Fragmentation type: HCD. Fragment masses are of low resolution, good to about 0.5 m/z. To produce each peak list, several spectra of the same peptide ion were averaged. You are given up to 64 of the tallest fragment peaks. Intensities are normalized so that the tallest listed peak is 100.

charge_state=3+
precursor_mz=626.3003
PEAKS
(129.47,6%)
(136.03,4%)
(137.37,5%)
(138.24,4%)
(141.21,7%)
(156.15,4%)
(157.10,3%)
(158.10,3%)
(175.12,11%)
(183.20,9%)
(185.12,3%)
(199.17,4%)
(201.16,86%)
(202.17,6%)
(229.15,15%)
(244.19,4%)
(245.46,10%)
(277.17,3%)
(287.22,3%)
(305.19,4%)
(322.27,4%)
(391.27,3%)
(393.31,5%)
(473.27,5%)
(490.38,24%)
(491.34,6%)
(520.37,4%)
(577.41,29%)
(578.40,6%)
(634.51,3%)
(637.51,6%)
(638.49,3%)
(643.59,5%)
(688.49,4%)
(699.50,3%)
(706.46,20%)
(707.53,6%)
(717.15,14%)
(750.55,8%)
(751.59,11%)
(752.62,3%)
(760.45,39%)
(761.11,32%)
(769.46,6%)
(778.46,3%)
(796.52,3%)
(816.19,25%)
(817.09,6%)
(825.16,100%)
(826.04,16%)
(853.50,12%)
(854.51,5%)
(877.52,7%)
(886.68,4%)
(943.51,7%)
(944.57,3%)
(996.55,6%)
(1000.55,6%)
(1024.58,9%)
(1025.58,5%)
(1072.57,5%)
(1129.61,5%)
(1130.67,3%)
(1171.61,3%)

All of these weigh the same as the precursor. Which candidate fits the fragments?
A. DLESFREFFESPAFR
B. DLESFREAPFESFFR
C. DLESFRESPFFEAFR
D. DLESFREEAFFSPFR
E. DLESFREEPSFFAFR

Answer: A
Number of matched b and y ions: 19 for A, 11 for B, 13 for C, 11 for D and 12 for E.

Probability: 99%
Annotation:
m/z 175.12: y1
m/z 201.16: a2
m/z 229.15: b2
m/z 322.27: y2
m/z 393.31: y3
m/z 490.38: y4
m/z 491.34: y4 M+1
m/z 577.41: y5
m/z 578.40: y5 M+1
m/z 643.59: y10++
m/z 688.49: y6-H2O
m/z 706.46: y6
m/z 707.53: y6 M+1
m/z 717.15: y11++
m/z 751.59: y12-H2O++
m/z 760.45: y12++
m/z 778.46: b13++
m/z 816.19: y13-H2O++
m/z 825.16: y13++
m/z 853.50: y7
m/z 854.51: y7 M+1
m/z 877.52: b7
m/z 1000.55: y8
m/z 1024.58: b8
m/z 1025.58: b8 M+1
m/z 1129.61: y9
m/z 1130.67: y9 M+1
m/z 1171.61: b9